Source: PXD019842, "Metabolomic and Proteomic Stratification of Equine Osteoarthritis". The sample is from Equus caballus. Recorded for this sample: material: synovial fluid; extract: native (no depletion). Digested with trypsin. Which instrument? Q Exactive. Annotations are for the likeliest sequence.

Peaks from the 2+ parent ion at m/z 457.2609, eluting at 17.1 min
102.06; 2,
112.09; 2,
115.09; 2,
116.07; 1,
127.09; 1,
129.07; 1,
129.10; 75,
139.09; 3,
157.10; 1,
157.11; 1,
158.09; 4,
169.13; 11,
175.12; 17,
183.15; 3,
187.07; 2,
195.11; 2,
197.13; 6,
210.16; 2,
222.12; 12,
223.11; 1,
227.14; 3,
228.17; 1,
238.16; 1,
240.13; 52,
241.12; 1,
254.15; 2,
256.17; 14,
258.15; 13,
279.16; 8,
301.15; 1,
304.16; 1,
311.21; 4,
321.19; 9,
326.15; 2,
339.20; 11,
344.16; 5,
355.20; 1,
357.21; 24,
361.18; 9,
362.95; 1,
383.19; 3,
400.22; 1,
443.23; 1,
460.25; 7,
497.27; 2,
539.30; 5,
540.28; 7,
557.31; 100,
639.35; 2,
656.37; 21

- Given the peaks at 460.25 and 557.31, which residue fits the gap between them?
  With a residue mass of 97.05, proline (P) matches the gap of 97.06.

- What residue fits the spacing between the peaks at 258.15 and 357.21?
  For a gap of 99.06, the match is valine (V), with residue mass 99.07.

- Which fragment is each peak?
  a1 102.06
imm. R-NH3 112.09
VG-CO internal 129.10
VG internal 157.10
y1-H2O 157.11
y1-NH3 158.09
VP-CO internal 169.13
y1 175.12
GE internal 187.07
VP internal 197.13
KV internal 228.17
b2-H2O 240.13
b2-NH3 241.12
PVG internal 254.15
b2 258.15
y5++ 279.16
y2 304.16
b3-H2O 339.20
y3-NH3 344.16
b3 357.21
y3 361.18
PVGE internal 383.19
y4-NH3 443.23
y4 460.25
y5-H2O 539.30
y5-NH3 540.28
y5 557.31
y6-NH3 639.35
y6 656.37

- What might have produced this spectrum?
  EKVPVGER (0.99)